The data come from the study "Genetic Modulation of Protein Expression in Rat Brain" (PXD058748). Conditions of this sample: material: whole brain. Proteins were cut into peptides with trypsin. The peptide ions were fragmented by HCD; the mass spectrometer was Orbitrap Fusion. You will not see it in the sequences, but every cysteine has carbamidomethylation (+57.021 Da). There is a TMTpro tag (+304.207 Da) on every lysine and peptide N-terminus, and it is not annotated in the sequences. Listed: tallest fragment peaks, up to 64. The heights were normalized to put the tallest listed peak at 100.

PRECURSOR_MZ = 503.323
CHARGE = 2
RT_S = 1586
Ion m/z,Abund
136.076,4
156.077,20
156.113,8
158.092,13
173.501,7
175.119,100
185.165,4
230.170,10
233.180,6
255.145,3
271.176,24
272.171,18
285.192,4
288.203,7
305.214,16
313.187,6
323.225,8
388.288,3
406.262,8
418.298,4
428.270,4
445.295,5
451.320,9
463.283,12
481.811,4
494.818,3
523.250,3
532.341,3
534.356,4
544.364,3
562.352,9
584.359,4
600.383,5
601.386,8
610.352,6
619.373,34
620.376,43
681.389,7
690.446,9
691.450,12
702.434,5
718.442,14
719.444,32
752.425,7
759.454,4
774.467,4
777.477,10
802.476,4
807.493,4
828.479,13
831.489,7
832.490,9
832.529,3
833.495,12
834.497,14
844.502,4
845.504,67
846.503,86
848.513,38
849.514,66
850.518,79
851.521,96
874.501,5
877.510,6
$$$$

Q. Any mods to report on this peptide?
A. No.

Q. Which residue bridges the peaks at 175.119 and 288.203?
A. They sit 113.084 apart, and that matches leucine or isoleucine (L/I) (residue mass 113.084).

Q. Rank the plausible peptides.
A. TGVGVIR
Match probability: 98%
Alternatives: nothing close

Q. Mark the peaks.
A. y1-NH3+ (158.092), y1+ (175.119), y2-NH3+ (271.176), y2+ (288.203), cleaved tag (305.214), GVGV internal (313.187), b1+ (406.262), b2+ (463.283), a3+ (534.356), b3+ (562.352), y6+ (600.383), b4+ (619.373), a5+ (690.446), b5+ (718.442)